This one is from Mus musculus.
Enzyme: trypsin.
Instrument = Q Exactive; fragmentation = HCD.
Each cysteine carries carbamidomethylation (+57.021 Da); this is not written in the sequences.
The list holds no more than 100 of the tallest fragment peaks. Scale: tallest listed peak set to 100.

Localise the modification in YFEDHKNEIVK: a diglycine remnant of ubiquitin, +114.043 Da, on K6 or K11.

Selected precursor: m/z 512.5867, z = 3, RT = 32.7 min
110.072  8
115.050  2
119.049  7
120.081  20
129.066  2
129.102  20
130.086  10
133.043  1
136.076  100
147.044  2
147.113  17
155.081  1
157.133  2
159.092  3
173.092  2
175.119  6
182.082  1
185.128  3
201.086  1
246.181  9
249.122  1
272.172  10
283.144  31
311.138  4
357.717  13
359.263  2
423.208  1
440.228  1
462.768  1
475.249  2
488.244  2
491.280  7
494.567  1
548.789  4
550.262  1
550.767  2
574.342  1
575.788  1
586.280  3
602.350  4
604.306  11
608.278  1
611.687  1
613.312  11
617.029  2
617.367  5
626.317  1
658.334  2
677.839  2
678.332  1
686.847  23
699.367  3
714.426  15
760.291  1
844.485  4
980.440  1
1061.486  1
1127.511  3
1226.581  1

The site that agrees with y(1) at 147.113, y(2) at 246.181 and y(3) at 359.263 is K6 and not K11. The modification resides on K6; written in full, YFEDHK(+114.04)NEIVK.

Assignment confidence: near certain
Ions assigned: {"147.113": "y(1)", "246.181": "y(2)", "359.263": "y(3)", "602.350": "y(5)", "844.485": "y(6)", "491.280": "y(7)++", "548.789": "y(8)++", "613.312": "y(9)++", "686.847": "y(10)++", "311.138": "b(2)", "129.102": "y(1)-H2O", "130.086": "y(1)-NH3", "604.306": "y(9)-H2O++", "677.839": "y(10)-H2O++", "678.332": "y(10)-NH3++", "283.144": "a(2)", "110.072": "Imm-H", "120.081": "Imm-F", "136.076": "Imm-Y"}